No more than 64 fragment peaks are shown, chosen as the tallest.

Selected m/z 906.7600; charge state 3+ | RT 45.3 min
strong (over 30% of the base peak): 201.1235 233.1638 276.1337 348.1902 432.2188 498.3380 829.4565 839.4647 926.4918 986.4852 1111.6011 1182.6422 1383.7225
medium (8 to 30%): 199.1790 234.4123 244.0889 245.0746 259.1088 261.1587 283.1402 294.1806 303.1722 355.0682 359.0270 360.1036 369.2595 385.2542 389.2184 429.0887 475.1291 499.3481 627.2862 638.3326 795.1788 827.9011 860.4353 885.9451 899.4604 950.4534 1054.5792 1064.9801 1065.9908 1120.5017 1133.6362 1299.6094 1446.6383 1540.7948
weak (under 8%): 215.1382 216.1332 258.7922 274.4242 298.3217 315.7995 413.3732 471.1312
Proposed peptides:
1. SLFLQ[Deamidated]DDEDDDELAGKSPEDLPLR (moderate, 80%)
2. SLFLQDDEDDDELAGKSPEDLPLR selected as M+1 (very weak, 10%)
Neutral mass: 2717.258 Da
Fragment assignments (first sequence):
y4 498.3380
b2 201.1235
y8 926.4918
b3 348.1902
y7 839.4647
int LF-CO 233.1638
y11 1182.6422
y10 1111.6011
y3 385.2542
y20-H2O++ 1120.5017
y19++ 1064.9801
y9 1054.5792
int LF 261.1587
int Q[Deamidated]D 245.0746
int DDED 475.1291
int Q[Deamidated]DD 360.1036
int KS 216.1332

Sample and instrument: Sampled organism(s): Homo sapiens. Sample details: material: lung tissue; clinical group: lung squamous cell carcinoma tumor; method: label-free LC-MS/MS, Q Exactive, basic reversed-phase fractionation; fraction: bRPLC fraction 06. Fragmented by HCD.